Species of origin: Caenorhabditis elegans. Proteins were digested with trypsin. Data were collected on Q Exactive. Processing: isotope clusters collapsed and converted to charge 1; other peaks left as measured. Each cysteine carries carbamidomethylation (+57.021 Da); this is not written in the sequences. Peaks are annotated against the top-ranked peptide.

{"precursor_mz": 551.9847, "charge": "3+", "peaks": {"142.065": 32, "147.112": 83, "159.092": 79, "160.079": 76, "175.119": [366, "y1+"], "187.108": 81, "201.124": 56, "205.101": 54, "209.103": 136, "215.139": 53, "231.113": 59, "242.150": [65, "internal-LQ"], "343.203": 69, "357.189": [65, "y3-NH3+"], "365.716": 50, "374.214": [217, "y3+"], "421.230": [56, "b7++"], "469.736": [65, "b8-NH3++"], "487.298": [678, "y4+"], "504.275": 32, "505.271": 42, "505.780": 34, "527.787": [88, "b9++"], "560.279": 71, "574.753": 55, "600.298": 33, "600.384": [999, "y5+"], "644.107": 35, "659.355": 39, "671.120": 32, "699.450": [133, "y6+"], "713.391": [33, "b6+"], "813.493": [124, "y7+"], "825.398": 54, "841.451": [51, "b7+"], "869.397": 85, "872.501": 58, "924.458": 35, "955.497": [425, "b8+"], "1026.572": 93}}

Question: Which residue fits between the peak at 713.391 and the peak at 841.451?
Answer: For a gap of 128.060, the match is glutamine (Q), with residue mass 128.059.

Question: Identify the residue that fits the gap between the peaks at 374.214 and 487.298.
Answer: With a residue mass of 113.084, leucine or isoleucine (L/I) matches the gap of 113.084.

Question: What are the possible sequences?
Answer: GKREELQNVIIAQR
P(correct): 0.99
Other contenders: -

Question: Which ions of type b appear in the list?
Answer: b6, b7, b8 and b9.

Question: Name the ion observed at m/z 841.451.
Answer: The ion observed at m/z 841.451 is b7+. It represents the first 7 residues (GKREELQ), charge 1+.